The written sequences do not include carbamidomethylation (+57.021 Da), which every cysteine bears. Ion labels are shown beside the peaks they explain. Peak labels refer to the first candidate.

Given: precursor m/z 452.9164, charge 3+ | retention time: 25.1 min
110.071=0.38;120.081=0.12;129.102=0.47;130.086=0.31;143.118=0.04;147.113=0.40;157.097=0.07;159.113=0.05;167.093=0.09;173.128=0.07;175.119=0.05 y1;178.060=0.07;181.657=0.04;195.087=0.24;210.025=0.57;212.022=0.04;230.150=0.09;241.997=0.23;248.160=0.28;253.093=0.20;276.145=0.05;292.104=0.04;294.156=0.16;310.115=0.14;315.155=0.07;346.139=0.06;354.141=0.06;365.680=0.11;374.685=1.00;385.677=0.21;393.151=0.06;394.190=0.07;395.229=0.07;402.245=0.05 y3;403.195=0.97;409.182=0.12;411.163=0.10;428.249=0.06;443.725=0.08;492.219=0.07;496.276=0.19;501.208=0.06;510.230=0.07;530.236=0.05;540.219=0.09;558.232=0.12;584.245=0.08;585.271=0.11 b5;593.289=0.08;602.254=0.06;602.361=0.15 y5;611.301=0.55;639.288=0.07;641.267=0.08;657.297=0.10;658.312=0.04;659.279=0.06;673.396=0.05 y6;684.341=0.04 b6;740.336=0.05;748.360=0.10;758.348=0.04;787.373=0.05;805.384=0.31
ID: ERQGNVASLVQR 0.90
Theoretical neutral mass: 1355.7270 Da; Error: +0.3 ppm; Intensity explained: 5%; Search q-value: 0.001; From protein: CD2-associated protein (Cd2ap, Q9JLQ0); Organism: Mus musculus

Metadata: Species of origin: Mus musculus. Conditions of this sample: material: keratinocytes; genotype: Cre-inducible TurboID-MAP3K1 transgenic. Peptides were generated by digestion with trypsin. The instrument was Orbitrap Eclipse, and the fragmentation method was HCD.